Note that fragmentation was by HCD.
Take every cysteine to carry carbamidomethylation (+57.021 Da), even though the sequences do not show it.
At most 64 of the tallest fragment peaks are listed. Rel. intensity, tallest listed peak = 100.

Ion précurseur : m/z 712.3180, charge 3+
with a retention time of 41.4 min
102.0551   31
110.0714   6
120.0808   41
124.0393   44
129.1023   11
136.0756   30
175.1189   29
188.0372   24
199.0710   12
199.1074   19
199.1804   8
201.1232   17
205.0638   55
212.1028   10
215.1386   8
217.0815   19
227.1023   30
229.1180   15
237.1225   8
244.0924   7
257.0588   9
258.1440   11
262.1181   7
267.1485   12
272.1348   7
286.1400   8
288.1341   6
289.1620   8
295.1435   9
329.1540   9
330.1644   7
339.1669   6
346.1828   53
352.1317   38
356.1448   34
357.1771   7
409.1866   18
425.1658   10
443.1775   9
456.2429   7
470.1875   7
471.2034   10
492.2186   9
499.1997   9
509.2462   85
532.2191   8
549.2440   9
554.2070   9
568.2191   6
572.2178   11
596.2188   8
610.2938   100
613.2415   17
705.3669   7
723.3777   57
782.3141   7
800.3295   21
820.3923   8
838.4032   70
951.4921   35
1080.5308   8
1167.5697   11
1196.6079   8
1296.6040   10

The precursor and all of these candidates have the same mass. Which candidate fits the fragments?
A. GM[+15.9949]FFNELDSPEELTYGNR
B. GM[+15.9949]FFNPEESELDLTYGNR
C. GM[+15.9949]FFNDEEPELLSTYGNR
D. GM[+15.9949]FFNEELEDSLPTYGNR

Option: B; peptide: GM[+15.9949]FFNPEESELDLTYGNR. b and y ions matched: 10 for A, 15 for B, 9 for C and 9 for D.

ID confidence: 99%
Fragment annotation:
E immonium: 102.0551
F immonium: 120.0808
Y immonium: 136.0756
y1: 175.1189
ES-H2O internal: 199.0710
PE-CO internal: 199.1074
LD-CO internal: 201.1232
b2: 205.0638
NP internal: 212.1028
LT internal: 215.1386
ES internal: 217.0815
PE internal: 227.1023
LD internal: 229.1180
FN internal: 262.1181
FF-CO internal: 267.1485
y2-NH3: 272.1348
b3-CH4SO: 288.1341
y2: 289.1620
FF internal: 295.1435
y3-NH3: 329.1540
SEL internal: 330.1644
y3: 346.1828
b3: 352.1317
PEE internal: 356.1448
FFN internal: 409.1866
PEES internal: 443.1775
NPEE internal: 470.1875
a4: 471.2034
y4-NH3: 492.2186
b4: 499.1997
y4: 509.2462
b5-CH4SO: 549.2440
PEESE internal: 572.2178
b5-NH3: 596.2188
y5: 610.2938
b5: 613.2415
y6-H2O: 705.3669
y6: 723.3777
y7-H2O: 820.3923
y7: 838.4032
y8: 951.4921
y9: 1080.5308
y10: 1167.5697
y11: 1296.6040